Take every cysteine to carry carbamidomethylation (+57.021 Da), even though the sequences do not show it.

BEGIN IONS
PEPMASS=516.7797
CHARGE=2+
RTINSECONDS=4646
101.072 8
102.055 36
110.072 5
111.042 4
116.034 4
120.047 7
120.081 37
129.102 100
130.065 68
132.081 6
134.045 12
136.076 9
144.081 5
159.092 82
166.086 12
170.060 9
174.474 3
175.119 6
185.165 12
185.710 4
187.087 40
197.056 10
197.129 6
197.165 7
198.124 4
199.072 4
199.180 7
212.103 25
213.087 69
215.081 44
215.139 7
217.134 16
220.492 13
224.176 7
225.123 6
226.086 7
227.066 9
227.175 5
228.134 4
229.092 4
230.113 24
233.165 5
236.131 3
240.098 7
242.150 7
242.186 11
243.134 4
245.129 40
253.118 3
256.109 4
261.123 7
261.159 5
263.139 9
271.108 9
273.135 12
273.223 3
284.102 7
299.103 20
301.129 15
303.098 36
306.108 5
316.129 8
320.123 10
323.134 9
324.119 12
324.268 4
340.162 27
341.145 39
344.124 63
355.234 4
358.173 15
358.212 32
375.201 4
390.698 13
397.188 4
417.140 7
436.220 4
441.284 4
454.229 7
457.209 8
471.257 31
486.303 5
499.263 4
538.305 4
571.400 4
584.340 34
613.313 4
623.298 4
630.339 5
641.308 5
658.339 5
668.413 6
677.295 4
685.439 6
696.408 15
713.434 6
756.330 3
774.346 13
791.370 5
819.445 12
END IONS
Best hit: KLPFLNWD
Estimated confidence: toss-up
Measured neutral mass: 1031.545 Da
Marked peaks: y1-18 = 116.034 | immonium F = 120.081 | y1 = 134.045 | immonium W = 159.092 | b2-18 = 224.176 | b2 = 242.186 | y2 = 320.123 | y3-17 = 417.140 | b4 = 486.303 | y5-17 = 677.295 | a6 = 685.439 | b6-17 = 696.408 | b6 = 713.434 | y6-17 = 774.346 | y6 = 791.370

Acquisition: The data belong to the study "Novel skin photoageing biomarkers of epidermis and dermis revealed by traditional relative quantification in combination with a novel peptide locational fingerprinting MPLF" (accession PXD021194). The sample derives from Homo sapiens. Experimental condition: material: skin epidermis. Cleavage enzyme: trypsin. Spectra from Q Exactive, fragmentation method HCD.